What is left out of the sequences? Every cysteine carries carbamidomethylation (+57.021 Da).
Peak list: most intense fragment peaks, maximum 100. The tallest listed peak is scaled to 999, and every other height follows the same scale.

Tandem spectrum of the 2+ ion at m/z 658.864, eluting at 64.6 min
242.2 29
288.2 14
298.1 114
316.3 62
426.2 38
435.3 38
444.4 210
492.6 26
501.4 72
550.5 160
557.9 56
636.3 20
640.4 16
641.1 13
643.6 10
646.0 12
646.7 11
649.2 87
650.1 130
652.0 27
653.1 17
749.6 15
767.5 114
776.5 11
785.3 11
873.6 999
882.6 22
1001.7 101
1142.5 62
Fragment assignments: [(435.3, "y3"), (550.5, "y4"), (873.6, "y7"), (1001.7, "y8"), (501.4, "y8++"), (557.9, "y9++"), (316.3, "b3"), (444.4, "b4"), (767.5, "b7"), (882.6, "b8"), (1142.5, "b10"), (492.6, "y8-H2O++"), (298.1, "b3-H2O"), (426.2, "b4-H2O"), (636.3, "b6-H2O"), (749.6, "b7-H2O"), (650.1, "p-H2O++")]
Top hit: DSLQPLLDFLR (confident, 99%)
Calculated monoisotopic mass: 1315.7136 Da
Share of listed intensity explained: 90%
Backbone bonds with an ion: 6 of 10
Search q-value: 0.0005
Precursor neutral mass: 1315.713 Da

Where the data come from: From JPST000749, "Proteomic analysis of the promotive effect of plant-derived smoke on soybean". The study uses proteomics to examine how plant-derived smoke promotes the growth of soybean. The sample: organism: Glycine max (soybean). The proteins underwent trypsin digestion. Spectra from LTQ Orbitrap. MS2 resolution: low (0.5 m/z tolerance).